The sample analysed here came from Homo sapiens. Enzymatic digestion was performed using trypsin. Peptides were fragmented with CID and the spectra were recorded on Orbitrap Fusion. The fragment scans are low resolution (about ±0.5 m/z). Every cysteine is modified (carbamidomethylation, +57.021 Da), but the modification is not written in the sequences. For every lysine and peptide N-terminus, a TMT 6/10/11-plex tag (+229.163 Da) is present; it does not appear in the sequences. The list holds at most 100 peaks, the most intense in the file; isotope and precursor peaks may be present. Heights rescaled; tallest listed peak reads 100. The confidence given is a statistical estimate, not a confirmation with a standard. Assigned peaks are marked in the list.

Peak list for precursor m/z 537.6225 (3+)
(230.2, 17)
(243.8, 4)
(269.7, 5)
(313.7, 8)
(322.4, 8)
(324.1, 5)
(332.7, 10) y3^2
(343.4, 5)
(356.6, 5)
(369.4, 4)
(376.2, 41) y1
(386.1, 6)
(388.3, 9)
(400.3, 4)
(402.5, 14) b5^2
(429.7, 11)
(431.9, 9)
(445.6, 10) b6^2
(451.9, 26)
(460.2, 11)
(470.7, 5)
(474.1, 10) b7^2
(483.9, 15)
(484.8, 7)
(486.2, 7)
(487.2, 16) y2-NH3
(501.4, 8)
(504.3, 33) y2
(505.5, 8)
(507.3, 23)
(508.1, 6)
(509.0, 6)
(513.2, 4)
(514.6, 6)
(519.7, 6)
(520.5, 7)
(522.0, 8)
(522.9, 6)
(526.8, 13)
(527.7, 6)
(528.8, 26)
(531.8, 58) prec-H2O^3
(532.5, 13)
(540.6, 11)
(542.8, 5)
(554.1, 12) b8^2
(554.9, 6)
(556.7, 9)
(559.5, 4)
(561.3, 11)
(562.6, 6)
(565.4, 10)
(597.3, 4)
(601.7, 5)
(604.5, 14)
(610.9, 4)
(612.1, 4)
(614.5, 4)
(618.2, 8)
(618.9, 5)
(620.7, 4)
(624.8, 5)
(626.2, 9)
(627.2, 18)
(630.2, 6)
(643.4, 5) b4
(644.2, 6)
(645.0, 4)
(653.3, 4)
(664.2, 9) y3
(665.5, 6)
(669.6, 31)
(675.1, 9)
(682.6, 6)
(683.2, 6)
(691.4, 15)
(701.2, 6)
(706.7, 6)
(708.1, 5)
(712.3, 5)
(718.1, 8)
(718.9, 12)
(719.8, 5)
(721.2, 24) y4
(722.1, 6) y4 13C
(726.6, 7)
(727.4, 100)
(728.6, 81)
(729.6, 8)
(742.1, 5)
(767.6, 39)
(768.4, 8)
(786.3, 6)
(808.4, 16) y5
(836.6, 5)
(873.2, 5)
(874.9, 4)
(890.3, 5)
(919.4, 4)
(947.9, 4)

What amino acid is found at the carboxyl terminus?
Lysine (K).

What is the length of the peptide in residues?
10 residues.

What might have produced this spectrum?
RGSLCSGCQK
P(correct): 0.99

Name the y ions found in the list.
y1, y2, y3, y4 and y5.